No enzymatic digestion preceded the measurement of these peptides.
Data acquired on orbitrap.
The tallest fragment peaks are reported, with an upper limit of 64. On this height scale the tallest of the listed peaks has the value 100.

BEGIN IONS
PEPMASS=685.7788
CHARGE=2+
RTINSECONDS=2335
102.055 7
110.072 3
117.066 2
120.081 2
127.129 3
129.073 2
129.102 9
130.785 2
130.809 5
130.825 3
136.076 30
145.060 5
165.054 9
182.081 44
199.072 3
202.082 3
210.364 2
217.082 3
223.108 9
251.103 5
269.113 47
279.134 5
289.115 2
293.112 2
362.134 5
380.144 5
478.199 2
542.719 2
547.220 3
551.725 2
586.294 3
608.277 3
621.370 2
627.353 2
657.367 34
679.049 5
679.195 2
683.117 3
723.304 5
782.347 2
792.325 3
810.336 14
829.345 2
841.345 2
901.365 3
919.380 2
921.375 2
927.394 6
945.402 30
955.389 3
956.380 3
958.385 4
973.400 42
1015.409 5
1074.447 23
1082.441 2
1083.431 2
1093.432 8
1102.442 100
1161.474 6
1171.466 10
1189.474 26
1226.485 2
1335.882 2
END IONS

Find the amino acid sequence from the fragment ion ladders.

The precursor appears at m/z 685.7788 with charge 2+; its neutral mass is 1369.543 Da.

The y series is read from the C-terminus and starts from water plus a proton (19.018):
y1 182.081: +163.063 = Y
y2 269.113: +87.032 = S
y? 919.380: +650.267 = a stretch of undetermined residues
y? 1082.441: +163.061 = Y
y? 1226.485: +144.044 = perhaps G + S (order unknown)
Subtracting the last y ion from MH+: 144.07 = perhaps G + S (order unknown)

b ladder as read from the N-terminus, with a proton (1.007) as the base:
b2 145.060: +144.053 = perhaps G + S (order unknown)
b3 202.082: +57.022 = G
b4 289.115: +87.033 = S
b6 608.277: +319.162 = perhaps R + Y (order unknown)
b7 723.304: +115.027 = D
b8 810.336: +87.032 = S
b9 973.400: +163.064 = Y
b10 1102.442: +129.042 = E
b11 1189.474: +87.032 = S
End of the b ladder to MH+ - H2O: 163.07 = Y

Joining the ladders at b 608.277 and y 919.380: 156.10 = R

Result: <144.053>GSYRDSYESY, incomplete where a mass is shown.

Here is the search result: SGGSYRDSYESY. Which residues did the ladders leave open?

144.053 = SG (calculated 144.053)
The peptide's calculated mass is 1369.542 Da.

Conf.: 0.99
Explained peaks:
| m/z | ion |
|---|---|
| 182.08 | y1+ +Y |
| 269.11 | y2+ +S |
| 919.38 | y7+ |
| 1082.44 | y8+ +Y |
| 1226.49 | y10+ +GS |
| 145.06 | b2+ +SG |
| 202.08 | b3+ +G |
| 289.12 | b4+ +S |
| 608.28 | b6+ +YR |
| 723.30 | b7+ +D |
| 810.34 | b8+ +S |
| 973.40 | b9+ +Y |
| 1102.44 | b10+ +E |
| 551.73 | b10++ |
| 1189.47 | b11+ +S |
| 251.10 | y2-H2O+ |
| 380.14 | y3-H2O+ |
| 901.37 | y7-H2O+ |
| 792.33 | b8-H2O+ |
| 955.39 | b9-H2O+ |
| 956.38 | b9-NH3+ |
| 478.20 | b9-H2O++ |
| 542.72 | b10-H2O++ |
| 1171.47 | b11-H2O+ |
| 117.07 | a2+ |
| 782.35 | a8+ |
| 945.40 | a9+ |
| 1074.45 | a10+ |
| 1161.47 | a11+ |
| 199.07 | int. ES-H2O |
| 217.08 | int. ES |
| 293.11 | int. YE |
| 102.06 | Imm-E |
| 136.08 | Imm-Y |